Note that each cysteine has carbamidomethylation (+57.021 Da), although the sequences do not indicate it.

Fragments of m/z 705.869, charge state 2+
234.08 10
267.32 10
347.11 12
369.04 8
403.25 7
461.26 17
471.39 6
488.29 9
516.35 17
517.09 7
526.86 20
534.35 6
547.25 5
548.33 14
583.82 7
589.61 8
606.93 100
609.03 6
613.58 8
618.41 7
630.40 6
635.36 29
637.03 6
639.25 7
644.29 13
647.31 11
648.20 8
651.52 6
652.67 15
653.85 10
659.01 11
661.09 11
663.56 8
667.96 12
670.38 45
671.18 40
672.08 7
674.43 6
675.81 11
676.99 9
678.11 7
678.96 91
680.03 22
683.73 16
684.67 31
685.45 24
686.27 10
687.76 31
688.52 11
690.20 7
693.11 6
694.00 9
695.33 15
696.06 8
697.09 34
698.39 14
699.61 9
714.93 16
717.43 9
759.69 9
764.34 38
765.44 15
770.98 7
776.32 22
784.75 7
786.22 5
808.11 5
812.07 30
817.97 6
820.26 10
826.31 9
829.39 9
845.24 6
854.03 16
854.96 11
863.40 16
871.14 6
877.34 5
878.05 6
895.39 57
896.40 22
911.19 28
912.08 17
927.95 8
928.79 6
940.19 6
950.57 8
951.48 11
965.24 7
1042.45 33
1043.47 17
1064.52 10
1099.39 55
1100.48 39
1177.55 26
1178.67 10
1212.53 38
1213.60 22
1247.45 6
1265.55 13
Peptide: VVLGFMESSNLSK
Reliability: 0.99
PTMs: none | Chemical formula: C62H103N15O20S | Matched intensity: 43%
Peaks accounted for:
* 234.08 = y2
* 347.11 = y3
* 461.26 = y4
* 488.29 = a5
* 516.35 = b5
* 548.33 = y5
* 606.93 = y11^2
* 635.36 = y6
* 647.31 = b6
* 697.09 = precursor-H2O^2
* 764.34 = y7
* 765.44 = y7 iso1
* 776.32 = b7
* 863.40 = b8
* 877.34 = y8-H2O
* 895.39 = y8
* 896.40 = y8 iso1
* 950.57 = b9
* 1042.45 = y9
* 1043.47 = y9 iso1
* 1064.52 = b10
* 1099.39 = y10
* 1100.48 = y10 iso1
* 1177.55 = b11
* 1178.67 = b11 iso1
* 1212.53 = y11
* 1213.60 = y11 iso1

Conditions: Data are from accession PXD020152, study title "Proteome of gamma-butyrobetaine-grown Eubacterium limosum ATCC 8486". The sample was prepared from Eubacterium limosum. Sample details: strain: ATCC 8486; genome: CP019962.1; material: cells; treatment: gamma-butyrobetaine as growth substrate; dose: 50 mM; medium: defined anaerobic low salt medium. Digestion protease: trypsin. Measured on Orbitrap Fusion. The fragment scans are low resolution (about ±0.5 m/z).